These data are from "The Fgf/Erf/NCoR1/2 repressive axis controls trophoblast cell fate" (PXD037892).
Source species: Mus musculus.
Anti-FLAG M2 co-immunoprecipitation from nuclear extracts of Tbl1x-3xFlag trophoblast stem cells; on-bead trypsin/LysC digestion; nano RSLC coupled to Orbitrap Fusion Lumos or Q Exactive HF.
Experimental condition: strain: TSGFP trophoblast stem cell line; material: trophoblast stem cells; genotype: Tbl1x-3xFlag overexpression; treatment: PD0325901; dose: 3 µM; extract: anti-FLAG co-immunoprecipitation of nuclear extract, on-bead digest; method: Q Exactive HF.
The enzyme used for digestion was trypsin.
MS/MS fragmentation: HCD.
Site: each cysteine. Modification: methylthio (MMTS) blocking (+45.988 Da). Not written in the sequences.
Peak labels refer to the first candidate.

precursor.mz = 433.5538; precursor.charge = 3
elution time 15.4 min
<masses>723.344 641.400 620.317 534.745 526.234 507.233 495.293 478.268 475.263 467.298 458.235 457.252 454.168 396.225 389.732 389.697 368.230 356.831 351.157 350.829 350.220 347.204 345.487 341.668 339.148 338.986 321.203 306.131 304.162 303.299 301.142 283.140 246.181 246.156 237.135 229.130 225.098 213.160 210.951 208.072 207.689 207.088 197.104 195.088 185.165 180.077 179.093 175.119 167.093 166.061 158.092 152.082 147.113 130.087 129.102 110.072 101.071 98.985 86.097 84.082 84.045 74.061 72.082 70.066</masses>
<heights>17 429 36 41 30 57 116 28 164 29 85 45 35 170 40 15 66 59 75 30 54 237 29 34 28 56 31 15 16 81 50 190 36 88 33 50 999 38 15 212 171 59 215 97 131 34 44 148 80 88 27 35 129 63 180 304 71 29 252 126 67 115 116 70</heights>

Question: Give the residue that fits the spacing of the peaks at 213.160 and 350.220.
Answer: gap=137.060; residue=histidine (H); residue mass=137.059

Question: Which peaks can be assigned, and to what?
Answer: 175.119 y1, 246.156 y2, 347.204 y3, 475.263 y4, 213.160 b2, 350.220 b3, 723.344 b7, 158.092 y1-NH3, 229.130 y2-NH3, 457.252 y4-H2O, 458.235 y4-NH3, 534.745 y10-H2O^2+, 185.165 a2, 454.168 int(HSND), 72.082 immonium V, 74.061 immonium T, 84.045 immonium Q-NH3, 86.097 immonium L/I, 101.071 immonium Q, 110.072 immonium H

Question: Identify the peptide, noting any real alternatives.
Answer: LVHSNDGTQTAR
Est. probability: 0.99

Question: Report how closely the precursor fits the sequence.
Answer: The calculated m/z equals 433.5531; accordingly, the error equals +1.6 ppm.

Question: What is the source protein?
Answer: Smoothelin (Smtn, Q921U8), residues 670 to 681.